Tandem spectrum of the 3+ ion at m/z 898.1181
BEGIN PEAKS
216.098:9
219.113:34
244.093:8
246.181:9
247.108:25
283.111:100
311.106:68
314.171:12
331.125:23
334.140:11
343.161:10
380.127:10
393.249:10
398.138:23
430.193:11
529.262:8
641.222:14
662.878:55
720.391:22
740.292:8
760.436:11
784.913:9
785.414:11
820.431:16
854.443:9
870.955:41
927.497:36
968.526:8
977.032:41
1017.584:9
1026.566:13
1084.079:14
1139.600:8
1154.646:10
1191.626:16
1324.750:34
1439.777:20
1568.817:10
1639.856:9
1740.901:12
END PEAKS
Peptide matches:
1) M(+15.99)YSQDVVITAEN(+0.98)GLHTRPAAQFVK 0.99
Molecular formula: C118H186N32O38S
Mass error: -0.1 ppm
Explained intensity: 94%
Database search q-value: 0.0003
Source protein: Phosphocarrier protein HPr (ptsH, B6EJR0)
Location: 1-24
Protein's organism: Aliivibrio salmonicida
Residues whose order the peaks leave open: M1-Y2, G13-L14, T16-R17, P18-Q21, V23-K24
What each peak is: {"int SQ": 216.098, "int QD": 244.093, "y2": 246.181, "b2-CH4SO": 247.108, "a2": 283.111, "b2": 311.106, "int DVV": 314.171, "int SQD": 331.125, "b3-CH4SO": 334.140, "int QDV": 343.161, "b3-H2O": 380.127, "y3": 393.249, "b3": 398.138, "int SQDV": 430.193, "b5": 641.222, "y12++": 662.878, "y13++": 720.391, "b6": 740.292, "y7": 760.436, "y14++": 784.913, "y14++ iso1": 785.414, "y15++": 820.431, "y16++": 870.955, "y17++": 927.497, "y18-NH3++": 968.526, "y18++": 977.032, "y9": 1017.584, "y19++": 1026.566, "y20++": 1084.079, "y21-NH3++": 1139.600, "y10": 1154.646, "y22++": 1191.626, "y12": 1324.750, "y13": 1439.777, "y14": 1568.817, "y15": 1639.856, "y16": 1740.901}

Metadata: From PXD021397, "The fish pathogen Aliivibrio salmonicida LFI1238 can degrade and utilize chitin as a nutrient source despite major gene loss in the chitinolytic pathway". Biological source: Aliivibrio salmonicida LFI1238. Sample details: strain: LFI1238; medium: minimal medium with 1% beta-chitin as sole carbon source; time: mid-exponential phase. Protease used: trypsin. Recorded with HCD fragmentation (instrument: Q Exactive).